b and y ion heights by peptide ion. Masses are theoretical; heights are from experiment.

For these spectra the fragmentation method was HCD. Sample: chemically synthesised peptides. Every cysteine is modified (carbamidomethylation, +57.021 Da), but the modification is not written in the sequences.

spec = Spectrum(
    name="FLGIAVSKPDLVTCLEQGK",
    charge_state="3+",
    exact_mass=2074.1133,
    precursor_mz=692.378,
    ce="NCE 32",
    peaks={147.113: (16, "y_1"), 204.134: (19, "y_2"), 261.160: (76, "b_2"), 318.181: (75, "b_3"), 332.193: (19, "y_3"), 367.679: (3, "y_6++"), 431.265: (7, "b_4"), 457.279: (4, "b_9++"), 461.235: (19, "y_4"), 502.302: (4, "b_5"), 574.320: (14, "y_5"), 630.319: (13, "y_11++"), 694.366: (15, "y_12++"), 734.350: (22, "y_6"), 737.882: (21, "y_13++"), 787.416: (17, "y_14++"), 822.935: (54, "y_15++"), 835.398: (44, "y_7"), 879.477: (11, "y_16++"), 907.988: (64, "y_17++"), 934.466: (12, "y_8"), 964.530: (7, "y_18++"), 1047.550: (10, "y_9"), 1141.662: (4, "b_11"), 1162.577: (7, "y_10"), 1259.630: (100, "y_11"), 1387.725: (6, "y_12"), 1474.757: (13, "y_13")}
)

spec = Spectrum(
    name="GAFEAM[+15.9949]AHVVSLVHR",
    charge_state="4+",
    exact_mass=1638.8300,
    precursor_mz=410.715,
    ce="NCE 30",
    peaks={129.066: (29, "b_2"), 156.593: (8, "y_2++"), 175.119: (38, "y_1"), 206.127: (10, "y_3++"), 262.669: (3, "y_4++"), 276.134: (3, "b_3"), 306.185: (4, "y_5++"), 312.178: (49, "y_2"), 388.882: (3, "y_10+++"), 411.246: (100, "y_3"), 412.561: (10, "y_11+++"), 473.783: (23, "y_8++"), 509.301: (17, "y_9++"), 524.330: (18, "y_4"), 582.819: (11, "y_10++"), 611.362: (65, "y_5"), 618.338: (38, "y_11++"), 682.859: (11, "y_12++"), 710.431: (56, "y_6"), 809.499: (37, "y_7"), 946.558: (5, "y_8")}
)

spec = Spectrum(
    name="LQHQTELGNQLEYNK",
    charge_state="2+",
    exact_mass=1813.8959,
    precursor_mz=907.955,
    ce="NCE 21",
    peaks={147.113: (1, "y_1"), 242.150: (1, "b_2"), 261.156: (1, "y_2"), 379.209: (2, "b_3"), 424.219: (1, "y_3"), 507.267: (2, "b_4"), 553.262: (1, "y_4"), 608.315: (1, "b_5"), 666.346: (1, "y_5"), 737.358: (1, "b_6"), 787.384: (9, "y_13++"), 794.404: (1, "y_6"), 834.902: (1, "b_14++"), 850.442: (1, "b_7"), 908.447: (100, "y_7"), 965.469: (2, "y_8"), 1021.506: (1, "b_9"), 1078.553: (1, "y_9"), 1149.565: (1, "b_10"), 1207.595: (1, "y_10"), 1262.649: (1, "b_11"), 1308.643: (1, "y_11"), 1391.691: (1, "b_12"), 1436.702: (1, "y_12"), 1554.755: (1, "b_13"), 1573.760: (1, "y_13")}
)

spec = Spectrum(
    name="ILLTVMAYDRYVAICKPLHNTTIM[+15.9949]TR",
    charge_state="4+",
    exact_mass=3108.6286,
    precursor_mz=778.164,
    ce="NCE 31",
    peaks={175.119: (9, "y_1"), 212.105: (4, "y_3++"), 227.175: (100, "b_2"), 340.259: (13, "b_3"), 441.307: (5, "b_4"), 495.245: (15, "y_8++"), 536.286: (5, "y_4"), 600.314: (33, "y_10++"), 637.334: (5, "y_5"), 664.361: (6, "y_11++"), 670.358: (4, "b_11++"), 697.371: (9, "y_17+++"), 735.714: (7, "y_18+++"), 738.381: (10, "y_6"), 744.377: (9, "y_12++"), 790.068: (10, "y_19+++"), 800.919: (5, "y_13++"), 813.747: (20, "y_20+++"), 836.437: (29, "y_14++"), 852.424: (23, "y_7"), 857.427: (52, "y_21+++"), 890.450: (40, "y_22+++"), 924.133: (83, "y_23+++"), 961.827: (90, "y_24+++"), 967.503: (5, "y_16++"), 989.483: (15, "y_8"), 999.522: (18, "y_25+++"), 1199.620: (23, "y_10")}
)

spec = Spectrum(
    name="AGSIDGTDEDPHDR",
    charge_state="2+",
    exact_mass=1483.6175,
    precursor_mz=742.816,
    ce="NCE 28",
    peaks={129.066: (4, "b_2"), 175.119: (18, "y_1"), 216.098: (25, "b_3"), 290.146: (5, "y_2"), 329.182: (3, "b_4"), 444.209: (12, "b_5"), 521.215: (5, "y_9++"), 524.258: (100, "y_4"), 578.729: (13, "y_10++"), 635.271: (11, "y_11++"), 639.284: (17, "y_5"), 678.787: (4, "y_12++"), 707.297: (4, "y_13++"), 768.327: (18, "y_6"), 883.354: (24, "y_7"), 961.375: (9, "b_10"), 984.402: (14, "y_8"), 1041.423: (50, "y_9"), 1156.450: (65, "y_10")}
)

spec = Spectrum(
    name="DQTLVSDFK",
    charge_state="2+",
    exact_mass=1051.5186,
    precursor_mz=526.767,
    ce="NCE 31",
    peaks={147.113: (17, "y_1"), 244.093: (97, "b_2"), 294.181: (99, "y_2"), 298.158: (1, "y_5++"), 345.140: (29, "b_3"), 354.700: (2, "y_6++"), 405.224: (1, "y_7++"), 409.208: (16, "y_3"), 458.225: (3, "b_4"), 469.253: (1, "y_8++"), 496.240: (74, "y_4"), 557.293: (1, "b_5"), 595.309: (81, "y_5"), 644.325: (1, "b_6"), 708.393: (51, "y_6"), 809.440: (100, "y_7")}
)

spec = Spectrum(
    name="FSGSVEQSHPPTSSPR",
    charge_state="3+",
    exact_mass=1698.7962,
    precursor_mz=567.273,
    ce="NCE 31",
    peaks={175.119: (1, "y_1"), 235.108: (22, "b_2"), 272.172: (3, "y_2"), 322.672: (1, "y_6++"), 359.204: (1, "y_3"), 371.198: (17, "y_7++"), 379.161: (3, "b_4"), 439.728: (5, "y_8++"), 446.236: (1, "y_4"), 483.244: (5, "y_9++"), 547.273: (9, "y_10++"), 547.283: (9, "y_5"), 611.794: (29, "y_11++"), 644.336: (14, "y_6"), 661.328: (23, "y_12++"), 704.844: (16, "y_13++"), 733.355: (100, "y_14++"), 741.389: (94, "y_7"), 776.871: (78, "y_15++"), 822.363: (1, "b_8"), 878.448: (12, "y_8"), 959.422: (1, "b_9"), 965.480: (8, "y_9"), 1093.538: (3, "y_10"), 1222.581: (3, "y_11")}
)

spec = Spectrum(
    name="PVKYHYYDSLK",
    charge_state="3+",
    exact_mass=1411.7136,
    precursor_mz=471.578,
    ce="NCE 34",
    peaks={147.113: (100, "y_1"), 197.128: (36, "b_2"), 260.197: (21, "y_2"), 313.176: (27, "b_5++"), 325.223: (5, "b_3"), 347.229: (54, "y_3"), 394.708: (17, "b_6++"), 462.256: (36, "y_4"), 463.224: (40, "y_7++"), 476.240: (9, "b_7++"), 488.287: (7, "b_4"), 533.753: (26, "b_8++"), 544.756: (25, "y_8++"), 577.269: (23, "b_9++"), 608.803: (51, "y_9++"), 625.319: (57, "y_5"), 633.811: (3, "b_10++"), 658.338: (35, "y_10++"), 788.383: (52, "y_6"), 925.441: (26, "y_7"), 951.472: (1, "b_7"), 1066.499: (2, "b_8"), 1088.505: (23, "y_8"), 1153.531: (6, "b_9")}
)

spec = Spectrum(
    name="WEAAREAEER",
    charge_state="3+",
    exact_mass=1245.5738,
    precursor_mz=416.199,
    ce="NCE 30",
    peaks={175.119: (10, "y_1"), 217.106: (1, "y_3++"), 304.162: (20, "y_2"), 316.129: (1, "b_2"), 395.196: (2, "y_6++"), 430.715: (8, "y_7++"), 433.204: (3, "y_3"), 466.233: (49, "y_8++"), 504.241: (4, "y_4"), 530.755: (100, "y_9++"), 633.284: (6, "y_5")}
)

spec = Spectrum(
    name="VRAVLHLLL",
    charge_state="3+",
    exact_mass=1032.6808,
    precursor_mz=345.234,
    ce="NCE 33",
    peaks={132.102: (20, "y_1"), 256.177: (3, "b_2"), 327.214: (3, "b_3"), 338.716: (44, "b_6++"), 395.258: (4, "b_7++"), 426.282: (9, "b_4"), 539.366: (100, "b_5"), 676.425: (46, "b_6"), 789.509: (3, "b_7")}
)

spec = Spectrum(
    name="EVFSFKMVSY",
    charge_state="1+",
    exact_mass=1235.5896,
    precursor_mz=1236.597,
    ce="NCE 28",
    peaks={229.118: (16, "b_2"), 376.187: (22, "b_3"), 463.219: (30, "b_4"), 610.287: (18, "b_5"), 627.317: (55, "y_5"), 738.382: (25, "b_6"), 869.423: (100, "b_7"), 968.491: (62, "b_8"), 1055.523: (15, "b_9")}
)

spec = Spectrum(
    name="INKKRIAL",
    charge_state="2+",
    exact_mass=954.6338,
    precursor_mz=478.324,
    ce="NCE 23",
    peaks={132.102: (1, "y_1"), 203.139: (2, "y_2"), 228.134: (19, "b_2"), 356.229: (6, "b_3"), 364.761: (26, "y_6++"), 377.258: (7, "b_6++"), 412.777: (50, "b_7++"), 421.782: (100, "y_7++"), 472.324: (13, "y_4"), 484.324: (4, "b_4"), 600.419: (40, "y_5"), 728.514: (39, "y_6"), 842.557: (10, "y_7")}
)